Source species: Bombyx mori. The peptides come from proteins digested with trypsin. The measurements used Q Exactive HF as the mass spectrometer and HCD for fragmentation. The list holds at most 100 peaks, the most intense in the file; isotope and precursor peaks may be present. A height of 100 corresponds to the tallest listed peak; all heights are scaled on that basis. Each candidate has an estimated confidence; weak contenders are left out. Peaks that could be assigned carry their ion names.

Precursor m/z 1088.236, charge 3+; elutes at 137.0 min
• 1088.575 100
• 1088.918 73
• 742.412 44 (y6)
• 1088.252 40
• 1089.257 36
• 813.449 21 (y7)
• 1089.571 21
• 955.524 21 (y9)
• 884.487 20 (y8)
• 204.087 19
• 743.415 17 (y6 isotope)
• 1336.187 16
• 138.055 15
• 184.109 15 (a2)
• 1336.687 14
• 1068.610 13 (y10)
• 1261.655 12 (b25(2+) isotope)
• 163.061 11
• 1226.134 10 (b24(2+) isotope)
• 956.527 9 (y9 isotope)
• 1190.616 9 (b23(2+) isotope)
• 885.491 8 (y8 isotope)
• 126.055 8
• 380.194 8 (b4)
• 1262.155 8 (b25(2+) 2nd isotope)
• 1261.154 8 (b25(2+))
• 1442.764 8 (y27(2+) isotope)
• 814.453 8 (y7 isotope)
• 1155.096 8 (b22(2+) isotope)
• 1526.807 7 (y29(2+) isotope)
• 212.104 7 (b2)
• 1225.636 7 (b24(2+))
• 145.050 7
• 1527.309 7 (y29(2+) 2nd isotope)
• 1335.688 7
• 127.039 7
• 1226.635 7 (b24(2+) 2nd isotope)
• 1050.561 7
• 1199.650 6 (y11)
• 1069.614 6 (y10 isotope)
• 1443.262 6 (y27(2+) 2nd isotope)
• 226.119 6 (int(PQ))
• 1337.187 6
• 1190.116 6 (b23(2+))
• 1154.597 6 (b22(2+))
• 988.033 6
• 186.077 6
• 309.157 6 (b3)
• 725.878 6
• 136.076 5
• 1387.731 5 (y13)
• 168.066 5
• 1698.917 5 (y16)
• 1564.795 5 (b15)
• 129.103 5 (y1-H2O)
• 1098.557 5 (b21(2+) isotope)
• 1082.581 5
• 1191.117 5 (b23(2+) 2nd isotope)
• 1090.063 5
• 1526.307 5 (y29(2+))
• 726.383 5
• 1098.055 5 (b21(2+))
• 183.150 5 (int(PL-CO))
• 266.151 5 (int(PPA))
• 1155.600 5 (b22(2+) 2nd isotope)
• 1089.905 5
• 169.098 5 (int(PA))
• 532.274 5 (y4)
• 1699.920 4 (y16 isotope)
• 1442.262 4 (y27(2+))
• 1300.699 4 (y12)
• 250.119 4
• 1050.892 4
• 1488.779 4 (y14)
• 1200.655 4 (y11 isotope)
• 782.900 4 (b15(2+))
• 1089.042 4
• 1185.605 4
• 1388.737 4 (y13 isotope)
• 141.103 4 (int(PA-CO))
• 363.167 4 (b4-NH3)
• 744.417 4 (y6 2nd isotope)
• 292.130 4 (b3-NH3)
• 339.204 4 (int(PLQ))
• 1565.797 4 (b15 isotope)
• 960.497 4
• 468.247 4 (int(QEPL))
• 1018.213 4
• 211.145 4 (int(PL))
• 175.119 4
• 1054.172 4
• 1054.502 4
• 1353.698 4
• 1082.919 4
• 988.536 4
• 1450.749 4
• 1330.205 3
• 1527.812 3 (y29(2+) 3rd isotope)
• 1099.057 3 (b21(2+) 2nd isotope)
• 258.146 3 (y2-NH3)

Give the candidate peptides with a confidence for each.
* NPPAPQPAVHIQGQEPLTSTMLAAAPLQEQK | 99%

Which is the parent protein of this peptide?
Polyadenylate-binding protein (A0A8R2MB21), residues 514 to 544 (not unique: other genes encoding it, 1).

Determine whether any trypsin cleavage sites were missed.
No missed sites.

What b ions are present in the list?
b2, b3, b4, b15, b21, b22, b23, b24 and b25.

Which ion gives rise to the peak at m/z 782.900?
m/z: 782.900 | Ion: b15(2+) | Description: the first 15 residues (NPPAPQPAVHIQGQE), charge 2+